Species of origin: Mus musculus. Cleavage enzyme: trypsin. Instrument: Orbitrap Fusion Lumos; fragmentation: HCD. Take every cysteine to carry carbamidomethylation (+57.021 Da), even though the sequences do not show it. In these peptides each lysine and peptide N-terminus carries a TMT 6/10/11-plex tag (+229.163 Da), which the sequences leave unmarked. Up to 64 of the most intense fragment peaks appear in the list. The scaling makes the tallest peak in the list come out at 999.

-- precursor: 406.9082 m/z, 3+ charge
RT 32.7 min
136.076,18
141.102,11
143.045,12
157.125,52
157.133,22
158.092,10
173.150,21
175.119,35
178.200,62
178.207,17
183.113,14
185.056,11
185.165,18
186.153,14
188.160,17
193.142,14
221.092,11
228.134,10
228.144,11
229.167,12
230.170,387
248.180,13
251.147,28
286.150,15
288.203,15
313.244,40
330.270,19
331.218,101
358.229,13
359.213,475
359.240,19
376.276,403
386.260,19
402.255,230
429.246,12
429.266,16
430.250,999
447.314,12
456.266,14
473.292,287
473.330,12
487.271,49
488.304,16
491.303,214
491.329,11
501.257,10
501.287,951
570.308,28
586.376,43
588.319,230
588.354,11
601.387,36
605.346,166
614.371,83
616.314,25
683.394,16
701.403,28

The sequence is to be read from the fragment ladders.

Precursor neutral mass is 1217.703 Da (m/z 406.9082, charge state 3+).

y ions, from the C-terminus, starting at water plus a proton (19.018):
y1 376.276: +357.258 = K(+229.16)
y2 491.303: +115.027 = D
y3 605.346: +114.043 = N
Beyond the last y ion, up to the whole peptide (MH+): 613.36 = an unassigned stretch

Here is the b series, read from the N-terminus and starting from a proton (1.007):
b1 359.213: +358.206 = E with the terminal +229.16
b2 430.250: +71.037 = A
b3 501.287: +71.037 = A
b4 614.371: +113.084 = L/I
Taking water and the last b ion from MH+ leaves 586.33 = an unassigned stretch

The peptide EAALNDK is the match, with a theoretical mass of 1217.702 Da. The masses do not tell L from I, so that choice is not read from the ladders.

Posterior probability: 95%
Assignments: b2 = 430.250, b3 = 501.287, b1 = 359.213, y1 = 376.276, tag ion = 230.170, a3 = 473.292, y3-NH3 = 588.319, a2 = 402.255, y2 = 491.303, y3 = 605.346, a1 = 331.218, b4 = 614.371, a4 = 586.376, y4-NH3 = 701.403, int LN = 228.134